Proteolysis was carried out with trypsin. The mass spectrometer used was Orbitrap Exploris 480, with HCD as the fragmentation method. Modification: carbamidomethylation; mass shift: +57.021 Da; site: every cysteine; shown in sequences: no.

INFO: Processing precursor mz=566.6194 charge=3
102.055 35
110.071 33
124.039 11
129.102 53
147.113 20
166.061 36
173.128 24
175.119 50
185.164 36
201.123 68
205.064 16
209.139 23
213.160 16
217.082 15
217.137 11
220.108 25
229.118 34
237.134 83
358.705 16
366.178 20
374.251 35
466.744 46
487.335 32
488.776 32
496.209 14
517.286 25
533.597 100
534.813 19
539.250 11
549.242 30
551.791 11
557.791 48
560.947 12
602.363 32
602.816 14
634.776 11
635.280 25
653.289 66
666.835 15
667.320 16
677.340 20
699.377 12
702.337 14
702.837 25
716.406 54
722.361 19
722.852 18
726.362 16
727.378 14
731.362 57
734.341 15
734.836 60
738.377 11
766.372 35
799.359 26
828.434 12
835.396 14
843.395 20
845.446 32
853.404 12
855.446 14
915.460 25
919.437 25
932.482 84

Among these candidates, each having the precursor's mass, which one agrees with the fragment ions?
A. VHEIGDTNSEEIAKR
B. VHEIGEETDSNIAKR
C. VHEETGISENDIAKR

Select C (VHEETGISENDIAKR). How many b and y ions match? 7 for A, 8 for B and 17 for C.

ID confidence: 99%
Assigned peaks: 102.055: E immonium, 110.071: H immonium, 173.128: internal IS-CO, 175.119: y1, 201.123: internal IS, 209.139: a2, 217.082: internal SE, 229.118: internal DI, 237.134: b2, 358.705: y6++, 366.178: b3, 374.251: y3, 466.744: y8++, 487.335: y4, 533.597: y14+++, 551.791: y10++, 560.947: precursor-NH3+++, 602.363: y5, 635.280: b6-H2O, 653.289: b6, 666.835: y12++, 699.377: y6-NH3, 716.406: y6, 722.361: y13-H2O++, 722.852: y13-NH3++, 731.362: y13++, 738.377: a7, 766.372: b7, 835.396: b8-H2O, 845.446: y7, 853.404: b8, 915.460: y8-NH3, 932.482: y8